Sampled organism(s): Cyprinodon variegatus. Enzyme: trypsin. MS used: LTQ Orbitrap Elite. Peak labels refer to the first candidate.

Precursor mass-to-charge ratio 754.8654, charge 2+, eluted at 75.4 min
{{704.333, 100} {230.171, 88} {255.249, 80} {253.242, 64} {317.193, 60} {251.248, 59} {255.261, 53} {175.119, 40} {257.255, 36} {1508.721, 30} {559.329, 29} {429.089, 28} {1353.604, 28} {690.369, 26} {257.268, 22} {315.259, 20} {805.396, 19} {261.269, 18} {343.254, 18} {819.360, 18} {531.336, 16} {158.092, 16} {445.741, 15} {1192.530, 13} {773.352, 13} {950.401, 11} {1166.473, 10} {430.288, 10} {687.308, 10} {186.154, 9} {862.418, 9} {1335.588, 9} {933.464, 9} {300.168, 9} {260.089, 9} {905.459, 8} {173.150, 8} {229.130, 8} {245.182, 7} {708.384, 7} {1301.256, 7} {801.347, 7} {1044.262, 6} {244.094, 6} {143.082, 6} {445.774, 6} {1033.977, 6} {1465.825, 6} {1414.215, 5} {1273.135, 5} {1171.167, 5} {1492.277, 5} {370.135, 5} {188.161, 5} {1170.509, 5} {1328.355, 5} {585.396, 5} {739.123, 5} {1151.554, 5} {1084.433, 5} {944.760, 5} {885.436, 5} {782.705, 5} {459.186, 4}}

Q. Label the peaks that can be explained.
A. y1-NH3 at 158.092, y1 at 175.119, y2-NH3 at 229.130, tag ion at 230.171, internal-N(+0.98)GA at 244.094, internal-SGD at 260.089, y3-NH3 at 300.168, a1 at 315.259, y3 at 317.193, b1 at 343.254, b2 at 430.288, a3 at 531.336, b3 at 559.329, y8-NH3 at 687.308, b4 at 690.369, y8 at 704.333, y9-H2O at 801.347, b5 at 805.396, y9 at 819.360, b6 at 862.418, y10 at 950.401, y12 at 1166.473, b10 at 1192.530, parent at 1508.721

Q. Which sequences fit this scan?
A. (+229.16)-LSEMN(+0.98)GASGDAAR
P(correct): 0.99

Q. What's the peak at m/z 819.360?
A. Ion: y9. m/z: 819.360. Corresponds to the last 9 residues (NGASGDAAR), charge 1+.

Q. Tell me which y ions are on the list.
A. y1, y3, y8, y9, y10 and y12.